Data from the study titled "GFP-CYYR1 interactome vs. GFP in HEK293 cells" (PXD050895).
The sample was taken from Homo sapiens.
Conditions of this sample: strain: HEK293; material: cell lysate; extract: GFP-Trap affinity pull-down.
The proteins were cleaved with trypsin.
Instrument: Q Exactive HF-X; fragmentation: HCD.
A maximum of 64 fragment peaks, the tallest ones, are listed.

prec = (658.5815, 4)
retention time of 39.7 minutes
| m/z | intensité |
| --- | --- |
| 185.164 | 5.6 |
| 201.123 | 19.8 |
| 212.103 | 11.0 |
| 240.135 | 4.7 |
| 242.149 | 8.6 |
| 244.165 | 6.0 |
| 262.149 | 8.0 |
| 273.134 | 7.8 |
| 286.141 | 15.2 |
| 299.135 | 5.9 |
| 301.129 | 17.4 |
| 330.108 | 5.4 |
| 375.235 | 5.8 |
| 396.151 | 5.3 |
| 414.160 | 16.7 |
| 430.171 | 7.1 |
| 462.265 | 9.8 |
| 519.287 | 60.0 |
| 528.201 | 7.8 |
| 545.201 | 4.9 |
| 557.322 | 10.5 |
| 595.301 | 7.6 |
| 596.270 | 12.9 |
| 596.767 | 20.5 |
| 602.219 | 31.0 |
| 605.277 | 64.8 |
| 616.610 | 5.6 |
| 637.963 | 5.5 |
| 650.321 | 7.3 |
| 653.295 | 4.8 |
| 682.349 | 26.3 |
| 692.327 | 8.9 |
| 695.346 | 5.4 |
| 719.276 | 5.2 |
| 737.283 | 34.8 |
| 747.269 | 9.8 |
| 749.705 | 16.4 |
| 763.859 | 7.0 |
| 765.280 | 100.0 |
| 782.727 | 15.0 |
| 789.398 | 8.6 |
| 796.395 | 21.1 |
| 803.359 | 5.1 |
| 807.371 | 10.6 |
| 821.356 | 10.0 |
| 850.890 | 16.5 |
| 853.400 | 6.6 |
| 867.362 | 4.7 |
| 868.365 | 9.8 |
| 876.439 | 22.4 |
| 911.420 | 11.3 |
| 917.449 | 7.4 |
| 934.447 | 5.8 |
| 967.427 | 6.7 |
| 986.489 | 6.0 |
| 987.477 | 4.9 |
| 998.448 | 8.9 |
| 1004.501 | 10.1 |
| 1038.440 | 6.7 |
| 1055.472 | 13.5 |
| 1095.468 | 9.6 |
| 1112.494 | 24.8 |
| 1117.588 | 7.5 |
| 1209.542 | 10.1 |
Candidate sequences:
1. GDIVYIHKEVDKNWLEGEHHGR, 90%
Mods: none | Formula: C117H175N35O35 | Calculated mass: 2630.2990 Da | Share of listed intensity explained: 11% | Cleavages seen: 8 of 21 | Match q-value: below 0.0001 | Protein's organism: Homo sapiens
Matched peaks:
692.327 → y6
821.356 → y7
934.447 → y8
853.400 → y14^2
917.449 → y15^2
695.346 → y17^3
749.705 → y18^3
782.727 → y19^3
286.141 → b3
803.359 → y7-H2O